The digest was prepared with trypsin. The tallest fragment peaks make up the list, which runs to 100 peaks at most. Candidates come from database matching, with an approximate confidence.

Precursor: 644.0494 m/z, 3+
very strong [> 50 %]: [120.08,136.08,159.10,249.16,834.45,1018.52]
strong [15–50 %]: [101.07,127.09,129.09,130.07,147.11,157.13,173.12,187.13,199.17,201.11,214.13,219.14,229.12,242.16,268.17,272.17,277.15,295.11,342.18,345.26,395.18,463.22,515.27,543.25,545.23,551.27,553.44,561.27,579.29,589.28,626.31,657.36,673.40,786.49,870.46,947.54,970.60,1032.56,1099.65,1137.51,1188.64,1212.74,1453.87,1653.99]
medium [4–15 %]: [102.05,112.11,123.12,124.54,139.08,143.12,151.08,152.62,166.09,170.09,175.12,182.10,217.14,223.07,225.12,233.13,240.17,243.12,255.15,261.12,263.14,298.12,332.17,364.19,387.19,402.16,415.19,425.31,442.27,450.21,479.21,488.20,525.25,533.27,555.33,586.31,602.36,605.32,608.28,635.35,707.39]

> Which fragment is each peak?
immonium Q at 101.07; immonium Y at 136.08; y1+ at 147.11; y4-H2O++ at 242.16; a2+ at 249.16; b2+ at 277.15; b3+ at 364.19; int SIQL at 442.27; y5+ at 602.36; y6+ at 673.40; y7+ at 786.49; y9+ at 970.60; y10+ at 1099.65; y11+ at 1212.74; y13+ at 1453.87; y15+ at 1653.99

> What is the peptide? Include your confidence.
LYSIQLLEALIATRPTK (0.99)

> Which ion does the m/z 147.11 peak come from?
Peak m/z 147.11 -> y1+: the last residue (K), charge 1+.

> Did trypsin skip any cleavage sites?
No site was missed.